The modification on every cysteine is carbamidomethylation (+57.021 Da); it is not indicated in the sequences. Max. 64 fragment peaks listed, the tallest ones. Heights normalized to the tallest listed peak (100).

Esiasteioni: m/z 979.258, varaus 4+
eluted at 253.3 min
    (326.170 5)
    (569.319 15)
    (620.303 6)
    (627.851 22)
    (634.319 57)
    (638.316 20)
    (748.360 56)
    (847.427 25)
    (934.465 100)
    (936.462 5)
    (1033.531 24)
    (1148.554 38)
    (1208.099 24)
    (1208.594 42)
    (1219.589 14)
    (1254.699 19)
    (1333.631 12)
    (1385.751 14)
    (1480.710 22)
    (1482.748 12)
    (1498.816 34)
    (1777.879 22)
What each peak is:
m/z 634.319: y6
m/z 748.360: y7 +N
m/z 847.427: y8 +V
m/z 934.465: y9 +S
m/z 1033.531: y10 +V
m/z 1148.554: y11 +D
m/z 1219.589: y12 +A
m/z 1333.631: y13 +N
m/z 1480.710: y14 +F
m/z 1777.879: y17 +PTV
m/z 1208.099: y24^2
m/z 1254.699: b12
m/z 627.851: b12^2
m/z 1385.751: b13 +M
m/z 1498.816: b14 +L
m/z 569.319: b11-H2O^2
m/z 326.170: PLD internal
m/z 1208.594: y24^2 iso1
Hits:
1) ANKLQDTALSLVMLPLDGPGTPTVFNADVSVNPASTMK via the M+1 peak	good, 90%
Mods: none
Elemental formula: C171H282N44O56S2
Bond coverage: 13 of 37
Order taken from the database: A1-V12, P15-T21, P22-V24, P33-K38

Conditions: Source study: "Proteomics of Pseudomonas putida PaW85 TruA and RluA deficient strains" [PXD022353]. Species of origin: Pseudomonas putida KT2440. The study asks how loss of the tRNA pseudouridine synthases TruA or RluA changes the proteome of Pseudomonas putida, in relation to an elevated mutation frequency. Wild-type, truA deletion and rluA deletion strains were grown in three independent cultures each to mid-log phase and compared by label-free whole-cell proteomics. The sample: strain: PaW85 (KT2440 isogenic); material: whole cells; genotype: wild type; medium: M9 glucose + casamino acids; time: mid-log phase. The proteins had been digested by trypsin. Spectra were acquired on LTQ Orbitrap XL.